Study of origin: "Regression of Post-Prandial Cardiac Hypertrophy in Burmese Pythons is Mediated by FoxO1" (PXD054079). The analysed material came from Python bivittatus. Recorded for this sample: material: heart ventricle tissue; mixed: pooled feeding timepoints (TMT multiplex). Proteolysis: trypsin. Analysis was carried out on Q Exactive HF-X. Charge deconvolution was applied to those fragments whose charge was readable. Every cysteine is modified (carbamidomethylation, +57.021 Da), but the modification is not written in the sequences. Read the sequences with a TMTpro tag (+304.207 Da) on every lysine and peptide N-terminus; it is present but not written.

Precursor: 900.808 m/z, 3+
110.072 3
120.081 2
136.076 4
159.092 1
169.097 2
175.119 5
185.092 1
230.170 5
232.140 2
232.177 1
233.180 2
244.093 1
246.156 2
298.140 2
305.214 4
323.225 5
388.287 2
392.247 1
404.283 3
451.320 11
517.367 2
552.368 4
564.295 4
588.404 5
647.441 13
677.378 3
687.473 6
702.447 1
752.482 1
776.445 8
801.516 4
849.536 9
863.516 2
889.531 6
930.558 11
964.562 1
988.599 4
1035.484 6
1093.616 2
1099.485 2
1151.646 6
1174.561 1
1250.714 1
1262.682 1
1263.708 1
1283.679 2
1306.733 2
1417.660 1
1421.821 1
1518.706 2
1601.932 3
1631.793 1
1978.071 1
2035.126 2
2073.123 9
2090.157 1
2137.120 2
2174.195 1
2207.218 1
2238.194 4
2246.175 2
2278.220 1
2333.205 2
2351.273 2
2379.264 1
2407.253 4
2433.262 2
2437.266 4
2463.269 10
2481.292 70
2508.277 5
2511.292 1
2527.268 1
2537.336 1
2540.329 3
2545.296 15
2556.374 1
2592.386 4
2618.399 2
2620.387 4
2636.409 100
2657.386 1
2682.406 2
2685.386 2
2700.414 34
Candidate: SGDLVIVLTGWRPGSGYTNTM(+15.99)R
Chance of being right: 0.90
Mods: oxidation on M21; Chemical formula: C112[13C]7H191N31[15N]2O36S; Matched intensity: 23%; Backbone bonds with an ion: 10 of 21; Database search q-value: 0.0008; From protein: Pyruvate kinase (PKM, A0A9F2Q4F9); Protein positions: 500-521; Protein's organism: Python bivittatus; Precursor neutral mass: 2699.402 Da; Order not shown by the fragments: G2-D3, L8-R12, P13-N19
What each peak is: 136.076 = imm. Y, 159.092 = imm. W, 175.119 = y1, 305.214 = cleaved tag, 392.247 = b1, 564.295 = b3, 677.378 = b4, 776.445 = b5, 889.531 = b6, 988.599 = b7, 1035.484 = y10-64, 1099.485 = y10, 1601.932 = b12, 2073.123 = y19-64, 2137.120 = y19, 2278.220 = b19, 2351.273 = a20, 2379.264 = b20, 2508.277 = b21-18, 2700.414 = precursor